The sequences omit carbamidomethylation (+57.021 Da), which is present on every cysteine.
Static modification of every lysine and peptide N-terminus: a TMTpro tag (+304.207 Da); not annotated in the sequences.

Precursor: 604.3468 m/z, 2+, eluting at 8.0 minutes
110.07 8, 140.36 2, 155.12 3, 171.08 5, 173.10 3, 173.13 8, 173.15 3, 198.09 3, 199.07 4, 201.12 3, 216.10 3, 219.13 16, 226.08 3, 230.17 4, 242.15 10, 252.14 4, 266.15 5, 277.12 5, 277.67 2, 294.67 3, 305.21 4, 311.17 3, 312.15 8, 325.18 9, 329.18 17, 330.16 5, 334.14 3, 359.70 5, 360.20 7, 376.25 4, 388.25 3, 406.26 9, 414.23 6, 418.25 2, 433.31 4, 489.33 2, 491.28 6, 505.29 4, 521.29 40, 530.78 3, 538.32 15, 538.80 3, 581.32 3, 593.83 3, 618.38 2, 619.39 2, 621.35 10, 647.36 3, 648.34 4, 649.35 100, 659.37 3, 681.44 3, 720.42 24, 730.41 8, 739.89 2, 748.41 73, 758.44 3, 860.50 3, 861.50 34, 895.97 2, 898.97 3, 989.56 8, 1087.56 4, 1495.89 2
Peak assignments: 219.13: y2 +SL; 406.26: b1 +T; 521.29: b2 +D; 649.35: b3 +Q; 748.41: b4 +V; 861.50: b5 +I; 989.56: b6 +Q; 201.12: y2-H2O; 329.18: y3-H2O; 330.16: y3-NH3; 730.41: b4-H2O; 621.35: a3; 720.42: a4; 242.15: int IQ; 305.21: whole tag
What it could be:
1) TDQVIQSL (99%)
Elemental formula: C46[13C]7H91N11[15N]2O18
Calculated monoisotopic mass: 1206.6781 Da
Precursor mass error: +0.8 ppm
Matched intensity: 65%
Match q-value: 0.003
Observed mass: 1206.679 Da
Specificity: one end was not made by the enzyme
Stretches of unproven order: S7-L8

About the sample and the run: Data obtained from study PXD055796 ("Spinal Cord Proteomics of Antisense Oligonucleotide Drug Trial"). The sample originates from Homo sapiens. Experimental condition: run type: fraction series; material: spinal cord tissue; extract: high-pH reversed-phase peptide fraction; fraction: 58. Protease for the digest: trypsin. Spectra were acquired by HCD fragmentation; the instrument was Orbitrap Astral.